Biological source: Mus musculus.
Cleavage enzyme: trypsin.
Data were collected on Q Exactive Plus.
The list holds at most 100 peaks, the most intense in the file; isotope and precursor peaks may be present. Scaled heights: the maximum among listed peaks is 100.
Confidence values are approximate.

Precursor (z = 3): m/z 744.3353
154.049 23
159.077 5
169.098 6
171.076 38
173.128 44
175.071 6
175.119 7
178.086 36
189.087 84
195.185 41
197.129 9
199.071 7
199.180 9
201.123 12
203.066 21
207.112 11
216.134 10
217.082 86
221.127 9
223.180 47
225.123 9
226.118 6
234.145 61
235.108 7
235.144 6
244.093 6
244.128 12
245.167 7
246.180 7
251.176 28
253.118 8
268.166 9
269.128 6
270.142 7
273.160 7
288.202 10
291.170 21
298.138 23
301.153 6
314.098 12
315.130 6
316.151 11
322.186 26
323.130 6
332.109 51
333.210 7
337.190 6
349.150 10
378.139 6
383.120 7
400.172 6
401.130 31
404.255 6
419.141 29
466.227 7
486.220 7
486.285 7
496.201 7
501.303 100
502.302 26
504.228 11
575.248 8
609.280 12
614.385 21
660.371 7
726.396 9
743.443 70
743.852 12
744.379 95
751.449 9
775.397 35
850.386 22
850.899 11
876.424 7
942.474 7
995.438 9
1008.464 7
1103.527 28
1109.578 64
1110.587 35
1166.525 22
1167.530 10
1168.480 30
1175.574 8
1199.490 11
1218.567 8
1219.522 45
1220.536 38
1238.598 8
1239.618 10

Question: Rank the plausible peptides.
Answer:
1. SEDSLADQM(ox)EPTC(cam)HLPAVSK, 0.99

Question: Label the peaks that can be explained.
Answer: 234.145 y(2) | 333.210 y(3) | 404.255 y(4) | 501.303 y(5) | 614.385 y(6) | 751.449 y(7) | 1109.578 y(10) | 850.386 y(15)^2 | 217.082 b(2) | 332.109 b(3) | 419.141 b(4) | 216.134 y(2)-H2O | 199.071 b(2)-H2O | 314.098 b(3)-H2O | 401.130 b(4)-H2O | 189.087 a(2) | 169.098 int(PA) | 173.128 int(SL-CO) | 175.071 int(DS-CO) | 201.123 int(SL) | 203.066 int(DS) | 244.093 int(DQ) | 268.166 int(PAV) | 298.138 int(DSL-H2O) | 315.130 int(ADQ) | 316.151 int(DSL) | 496.201 int(PTC(cam)H) | 609.280 int(PTC(cam)HL) | 502.302 y(5) iso1 | 1110.587 y(10) iso1

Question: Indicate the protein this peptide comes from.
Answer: Signal-induced proliferation-associated 1-like protein 1 (Sipa1l1, Q8C0T5), residues 1207 to 1226.